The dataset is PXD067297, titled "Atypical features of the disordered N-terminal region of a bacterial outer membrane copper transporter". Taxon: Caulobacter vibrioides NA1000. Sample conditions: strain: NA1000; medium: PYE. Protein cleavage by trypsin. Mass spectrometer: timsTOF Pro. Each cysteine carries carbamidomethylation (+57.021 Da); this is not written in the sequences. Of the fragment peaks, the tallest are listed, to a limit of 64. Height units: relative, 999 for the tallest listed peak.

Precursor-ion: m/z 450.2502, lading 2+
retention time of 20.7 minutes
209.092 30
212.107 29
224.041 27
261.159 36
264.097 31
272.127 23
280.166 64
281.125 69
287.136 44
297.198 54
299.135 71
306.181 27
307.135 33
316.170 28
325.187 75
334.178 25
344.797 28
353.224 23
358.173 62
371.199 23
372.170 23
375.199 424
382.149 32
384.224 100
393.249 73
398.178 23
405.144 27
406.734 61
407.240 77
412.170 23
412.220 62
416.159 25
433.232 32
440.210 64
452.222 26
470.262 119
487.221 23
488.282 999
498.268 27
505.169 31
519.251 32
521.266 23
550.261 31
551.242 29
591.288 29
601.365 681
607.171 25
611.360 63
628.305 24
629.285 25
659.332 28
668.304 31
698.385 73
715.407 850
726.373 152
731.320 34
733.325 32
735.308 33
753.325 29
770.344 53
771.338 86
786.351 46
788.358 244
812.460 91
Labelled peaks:
y(4)+ 488.282
y(6)+ 715.407
y(5)+ 601.365
y(3)+ 375.199
a(4)+ 384.224
y(7)+ 812.460
int. PNI 325.187
y(6)-NH3+ 698.385
b(3)+ 299.135
b(3)-H2O+ 281.125
y(3)-NH3+ 358.173
b(4)+ 412.220
y(7)++ 406.734
y(2)-NH3+ 287.136
Proposed peptide: SPNILAER
ID confidence: 0.99
Could also be: none in contention
Modified residues: none | Chemical formula: C38H66N12O13 | Calculated mass: 898.4872 Da | Error: -1.5 ppm | Intensity explained: 63% | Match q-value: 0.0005 | Protein: Methyltransferase (CCNA_01748, A0A0H3C8W5) | Location: 280-287 | Species: Caulobacter vibrioides